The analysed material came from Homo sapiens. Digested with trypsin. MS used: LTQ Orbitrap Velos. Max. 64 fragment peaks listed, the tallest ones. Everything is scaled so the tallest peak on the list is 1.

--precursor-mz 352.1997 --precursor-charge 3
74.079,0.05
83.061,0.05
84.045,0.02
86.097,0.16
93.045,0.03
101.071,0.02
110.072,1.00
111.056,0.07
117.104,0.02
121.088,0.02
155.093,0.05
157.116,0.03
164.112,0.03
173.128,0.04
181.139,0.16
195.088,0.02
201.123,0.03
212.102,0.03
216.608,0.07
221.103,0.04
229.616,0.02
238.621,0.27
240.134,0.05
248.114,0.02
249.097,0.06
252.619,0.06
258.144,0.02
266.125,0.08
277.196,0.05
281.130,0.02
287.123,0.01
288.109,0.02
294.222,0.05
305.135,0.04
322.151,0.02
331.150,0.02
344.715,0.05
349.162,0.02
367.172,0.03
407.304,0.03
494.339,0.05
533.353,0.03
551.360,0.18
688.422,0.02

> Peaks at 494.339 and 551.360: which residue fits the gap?
Gap of 57.021 observed, consistent with residue mass 57.021 for glycine (G).

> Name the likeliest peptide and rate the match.
HQTHGSLLR[Label:13C(6)] (prob. 99%)

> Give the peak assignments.
84.045 imm. Q-NH3
86.097 imm. L/I
101.071 imm. Q
110.072 imm. H
164.112 y1-NH3
173.128 SL-CO internal
181.139 y1
195.088 HG internal
201.123 SL internal
240.134 GSL-H2O internal
248.114 b2-H2O
249.097 b2-NH3
252.619 b4(2+)
258.144 GSL internal
266.125 b2
277.196 y2-NH3
281.130 b5(2+)
294.222 y2
344.715 y6(2+)
349.162 b3-H2O
367.172 b3
407.304 y3
494.339 y4
533.353 y5-H2O
551.360 y5
688.422 y6

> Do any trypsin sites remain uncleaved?
It has none.

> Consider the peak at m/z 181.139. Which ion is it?
m/z 181.139 represents y1, namely the last residue (R), charge 1+.

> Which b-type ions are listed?
b2, b3, b4 and b5.

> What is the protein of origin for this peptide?
Basement membrane-specific heparan sulfate proteoglycan core protein (HSPG2, P98160), residues 2196 to 2204.